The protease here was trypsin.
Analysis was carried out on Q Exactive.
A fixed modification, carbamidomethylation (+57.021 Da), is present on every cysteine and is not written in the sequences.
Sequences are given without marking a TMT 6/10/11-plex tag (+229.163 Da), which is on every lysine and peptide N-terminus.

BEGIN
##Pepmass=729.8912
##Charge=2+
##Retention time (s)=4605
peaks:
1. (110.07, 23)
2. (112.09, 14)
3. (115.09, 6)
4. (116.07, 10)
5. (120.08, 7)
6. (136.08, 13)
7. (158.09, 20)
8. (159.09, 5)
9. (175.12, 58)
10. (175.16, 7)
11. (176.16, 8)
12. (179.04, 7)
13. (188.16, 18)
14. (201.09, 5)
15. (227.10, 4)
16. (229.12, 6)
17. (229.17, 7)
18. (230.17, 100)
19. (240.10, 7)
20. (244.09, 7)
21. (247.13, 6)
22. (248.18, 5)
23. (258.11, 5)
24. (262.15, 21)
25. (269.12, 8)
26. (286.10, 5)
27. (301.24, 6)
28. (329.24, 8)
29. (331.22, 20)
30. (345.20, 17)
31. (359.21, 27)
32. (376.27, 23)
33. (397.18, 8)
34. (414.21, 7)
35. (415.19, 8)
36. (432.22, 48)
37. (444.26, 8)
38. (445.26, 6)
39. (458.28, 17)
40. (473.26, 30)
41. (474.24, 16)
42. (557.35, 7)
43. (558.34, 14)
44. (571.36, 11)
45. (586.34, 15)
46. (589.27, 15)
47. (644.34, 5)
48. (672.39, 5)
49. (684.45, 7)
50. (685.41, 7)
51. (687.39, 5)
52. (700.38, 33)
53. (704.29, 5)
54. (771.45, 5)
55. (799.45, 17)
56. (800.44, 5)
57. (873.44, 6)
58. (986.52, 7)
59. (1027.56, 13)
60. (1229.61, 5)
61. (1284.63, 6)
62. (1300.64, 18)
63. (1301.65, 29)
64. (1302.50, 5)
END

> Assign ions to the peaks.
175.12 → y_1 +R
432.22 → y_3 +QE
873.44 → y_7
986.52 → y_8 +I
359.21 → b_1 +E
473.26 → b_2 +N
586.34 → b_3 +I
700.38 → b_4 +N
799.45 → b_5 +V
1027.56 → b_7 +LD
158.09 → y_1-17
414.21 → y_3-18
415.19 → y_3-17
331.22 → a_1
445.26 → a_2
558.34 → a_3
672.39 → a_4
771.45 → a_5
112.09 → imm. R-17
230.17 → whole tag

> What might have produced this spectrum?
ENINVLDQER, 0.99